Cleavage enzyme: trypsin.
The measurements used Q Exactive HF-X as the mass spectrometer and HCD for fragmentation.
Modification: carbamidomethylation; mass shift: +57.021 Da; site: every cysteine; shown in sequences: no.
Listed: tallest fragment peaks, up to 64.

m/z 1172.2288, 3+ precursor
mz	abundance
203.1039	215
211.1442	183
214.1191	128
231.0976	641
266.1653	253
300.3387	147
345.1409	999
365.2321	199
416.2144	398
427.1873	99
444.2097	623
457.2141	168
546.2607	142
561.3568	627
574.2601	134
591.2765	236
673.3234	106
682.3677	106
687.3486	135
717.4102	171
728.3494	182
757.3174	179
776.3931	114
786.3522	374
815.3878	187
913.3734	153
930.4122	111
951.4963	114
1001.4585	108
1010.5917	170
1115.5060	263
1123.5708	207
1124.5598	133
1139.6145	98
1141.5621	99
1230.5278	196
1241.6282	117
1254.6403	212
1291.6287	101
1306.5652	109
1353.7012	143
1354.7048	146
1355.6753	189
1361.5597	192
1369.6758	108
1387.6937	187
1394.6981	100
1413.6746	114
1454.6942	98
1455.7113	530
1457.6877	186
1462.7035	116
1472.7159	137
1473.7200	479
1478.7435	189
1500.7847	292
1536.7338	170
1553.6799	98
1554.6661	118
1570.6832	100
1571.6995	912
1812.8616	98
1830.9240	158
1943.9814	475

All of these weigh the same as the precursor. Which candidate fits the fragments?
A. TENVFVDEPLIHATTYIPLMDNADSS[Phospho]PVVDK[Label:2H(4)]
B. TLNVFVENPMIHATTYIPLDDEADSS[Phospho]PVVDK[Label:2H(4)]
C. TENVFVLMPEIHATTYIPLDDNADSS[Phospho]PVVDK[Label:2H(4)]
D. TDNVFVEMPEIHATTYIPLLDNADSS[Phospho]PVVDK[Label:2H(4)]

A; TENVFVDEPLIHATTYIPLMDNADSS[Phospho]PVVDK[Label:2H(4)].

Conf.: high, 90%
Could also be: TENVFVDEPLIHATTYIPLMDNADS[Phospho]SPVVDK[Label:2H(4)] | very low, 5%
Fragment assignments (best match): 203.10 [a2] | 211.14 [internal-PL] | 214.12 [internal-NV] | 231.10 [b2] | 266.17 [y2] | 345.14 [b3] | 365.23 [y3] | 416.21 [a4] | 427.19 [b4-NH3] | 444.21 [b4] | 457.21 [internal-PLMD] | 561.36 [y5] | 591.28 [b5] | 673.32 [b6-NH3] | 717.41 [y7-H3PO4] | 728.35 [y6] | 786.35 [y14++] | 815.39 [y7] | 930.41 [y8] | 1001.46 [y9] | 1115.51 [y10] | 1230.53 [y11] | 1361.56 [y12] | 1394.70 [b12] | 1462.70 [y26++] | 1473.72 [y14-H3PO4] | 1553.68 [y14-H2O] | 1554.67 [y14-NH3] | 1571.70 [y14] | 1943.98 [b17]